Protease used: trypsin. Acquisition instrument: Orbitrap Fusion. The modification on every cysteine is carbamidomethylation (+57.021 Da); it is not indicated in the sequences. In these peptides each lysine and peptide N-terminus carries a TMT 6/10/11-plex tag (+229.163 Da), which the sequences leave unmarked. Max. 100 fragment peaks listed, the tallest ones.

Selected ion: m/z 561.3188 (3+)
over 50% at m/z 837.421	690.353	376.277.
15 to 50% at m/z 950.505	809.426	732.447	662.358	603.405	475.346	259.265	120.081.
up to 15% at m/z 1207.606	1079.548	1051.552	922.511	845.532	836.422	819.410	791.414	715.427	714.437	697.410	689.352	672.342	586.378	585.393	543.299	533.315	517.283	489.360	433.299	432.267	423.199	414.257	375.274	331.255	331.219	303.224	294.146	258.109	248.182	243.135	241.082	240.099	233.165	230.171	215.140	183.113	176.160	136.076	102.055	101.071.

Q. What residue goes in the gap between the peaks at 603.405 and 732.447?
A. The peaks are 129.042 apart, matching glutamate (E) with residue mass 129.043.

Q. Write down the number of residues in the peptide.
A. The peptide has 10 residues.

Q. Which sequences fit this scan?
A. {"TTEEFLEQVK": "almost certain, 99%"}

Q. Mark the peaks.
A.
ion	m/z
imm Q	101.071
imm E	102.055
imm F	120.081
int(LE-CO)	215.140
intact tag	230.171
int(EQ-H2O)	240.099
int(LE)	243.135
int(EQ)	258.109
a1	303.224
b1	331.219
y1	376.277
b2-H2O	414.257
b2	432.267
y2	475.346
a3	533.315
b3-H2O	543.299
y3-H2O	585.393
y3-NH3	586.378
y3	603.405
a4	662.358
b4-H2O	672.342
b4	690.353
y4-H2O	714.437
y4-NH3	715.427
y4	732.447
a5	809.426
b5-H2O	819.410
b5	837.421
y5	845.532
a6	922.511
b6	950.505
a7	1051.552
b7	1079.548
b8	1207.606

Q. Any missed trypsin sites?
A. Missed cleavages: none.

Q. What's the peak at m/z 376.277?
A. Peak at m/z 376.277, assigned y1: the last residue (K), charge 1+.

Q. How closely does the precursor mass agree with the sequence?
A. Computed m/z 561.3186, giving +0.3 ppm error.